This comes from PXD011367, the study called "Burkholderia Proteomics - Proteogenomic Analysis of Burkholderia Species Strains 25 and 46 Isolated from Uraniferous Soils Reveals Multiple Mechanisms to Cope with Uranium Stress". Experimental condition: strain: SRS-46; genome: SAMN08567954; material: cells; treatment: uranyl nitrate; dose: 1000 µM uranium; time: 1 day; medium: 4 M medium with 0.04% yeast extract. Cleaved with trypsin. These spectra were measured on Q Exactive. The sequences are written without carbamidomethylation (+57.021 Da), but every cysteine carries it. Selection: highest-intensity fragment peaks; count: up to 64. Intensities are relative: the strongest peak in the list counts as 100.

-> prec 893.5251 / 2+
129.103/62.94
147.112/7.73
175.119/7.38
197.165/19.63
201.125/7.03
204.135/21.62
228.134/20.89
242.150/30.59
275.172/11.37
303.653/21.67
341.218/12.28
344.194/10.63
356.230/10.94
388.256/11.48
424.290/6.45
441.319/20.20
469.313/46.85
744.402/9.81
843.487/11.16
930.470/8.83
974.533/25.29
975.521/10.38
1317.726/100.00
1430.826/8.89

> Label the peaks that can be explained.
147.112 y1; 204.135 y2; 275.172 y3; 388.256 y4; 843.487 y9; 974.533 y10; 1317.726 y13; 356.230 b3; 469.313 b4; 129.103 y1-18; 441.319 a4; 228.134 int(VQ); 242.150 int(QL); 341.218 int(VQL)

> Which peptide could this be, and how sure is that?
KVQLPFVMGVIADLAGK [very high, 99%]

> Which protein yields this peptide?
Type VI secretion protein (WJ68_23680, A0ABD4DV95, Burkholderia ubonensis), residues 37 to 53; it is shared, with other genes numbering 11.